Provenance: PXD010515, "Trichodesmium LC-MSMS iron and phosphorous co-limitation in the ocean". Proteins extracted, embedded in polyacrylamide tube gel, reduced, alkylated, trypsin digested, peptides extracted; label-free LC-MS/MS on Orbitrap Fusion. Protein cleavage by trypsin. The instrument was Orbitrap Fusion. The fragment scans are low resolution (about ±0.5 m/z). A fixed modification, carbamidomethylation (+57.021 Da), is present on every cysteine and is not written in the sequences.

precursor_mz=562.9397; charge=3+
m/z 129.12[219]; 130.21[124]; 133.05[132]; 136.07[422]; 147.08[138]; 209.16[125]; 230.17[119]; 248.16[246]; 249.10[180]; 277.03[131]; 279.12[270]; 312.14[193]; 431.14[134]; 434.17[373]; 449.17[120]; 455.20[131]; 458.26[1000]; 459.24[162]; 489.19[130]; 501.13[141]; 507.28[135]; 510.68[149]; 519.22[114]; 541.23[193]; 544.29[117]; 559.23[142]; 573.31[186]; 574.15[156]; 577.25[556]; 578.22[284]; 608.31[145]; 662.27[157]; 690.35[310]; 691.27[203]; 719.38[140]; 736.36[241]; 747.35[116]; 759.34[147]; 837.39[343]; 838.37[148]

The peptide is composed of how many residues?
Number of residues: 14.

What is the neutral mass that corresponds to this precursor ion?
1685.797 Da, found by subtracting 1.00728 from the m/z and multiplying the difference by 3.

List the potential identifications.
#1 KFEGDICTYDPLTK	99%

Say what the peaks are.
129.12 is y1-H2O, 136.07 is Imm-Y, 147.08 is y1, 248.16 is y2, 458.26 is y4, 459.24 is y4 13C, 559.23 is b5-H2O, 573.31 is y5, 577.25 is b5, 578.22 is b5 13C, 690.35 is b6, 719.38 is y6-NH3, 736.36 is y6, 837.39 is y7, 838.37 is y7 13C

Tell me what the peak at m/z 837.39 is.
At m/z 837.39: y7, corresponding to the last 7 residues (TYDPLTK), charge 1+.